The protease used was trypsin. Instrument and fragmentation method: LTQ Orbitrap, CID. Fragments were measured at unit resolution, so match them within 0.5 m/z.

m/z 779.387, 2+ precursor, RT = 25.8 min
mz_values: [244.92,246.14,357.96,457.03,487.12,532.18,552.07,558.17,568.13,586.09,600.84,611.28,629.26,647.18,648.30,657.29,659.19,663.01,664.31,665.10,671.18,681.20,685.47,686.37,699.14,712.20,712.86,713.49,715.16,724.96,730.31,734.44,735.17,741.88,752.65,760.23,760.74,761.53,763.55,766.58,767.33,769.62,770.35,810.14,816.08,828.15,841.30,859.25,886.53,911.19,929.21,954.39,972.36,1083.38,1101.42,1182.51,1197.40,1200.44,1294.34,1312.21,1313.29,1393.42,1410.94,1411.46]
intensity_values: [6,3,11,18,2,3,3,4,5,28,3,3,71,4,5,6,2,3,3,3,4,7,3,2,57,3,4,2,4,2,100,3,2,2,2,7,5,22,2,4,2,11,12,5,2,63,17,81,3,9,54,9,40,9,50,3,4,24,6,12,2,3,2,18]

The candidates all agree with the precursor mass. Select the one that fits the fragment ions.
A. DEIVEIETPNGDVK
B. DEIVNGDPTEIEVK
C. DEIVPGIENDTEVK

Candidate A: DEIVEIETPNGDVK. Matching the b and y ions to the spectrum gives 21 for A, 11 for B and 12 for C.

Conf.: 0.99
Peak assignments: y5 532.18; y6 629.26; y7 730.31; y8 859.25; y9 972.36; y10 1101.42; y11 1200.44; y11++ 600.84; y12++ 657.29; b2 244.92; b3 357.96; b4 457.03; b5 586.09; b6 699.14; b7 828.15; b8 929.21; b11 1197.40; b13 1411.46; y7-H2O 712.20; y8-H2O 841.30; y9-H2O 954.39; y10-H2O 1083.38; y11-H2O 1182.51; b5-H2O 568.13; b6-H2O 681.20; b7-H2O 810.14; b8-H2O 911.19; b12-H2O 1294.34; b13-H2O 1393.42; a5 558.17; a6 671.18; precursor-H2O++ 770.35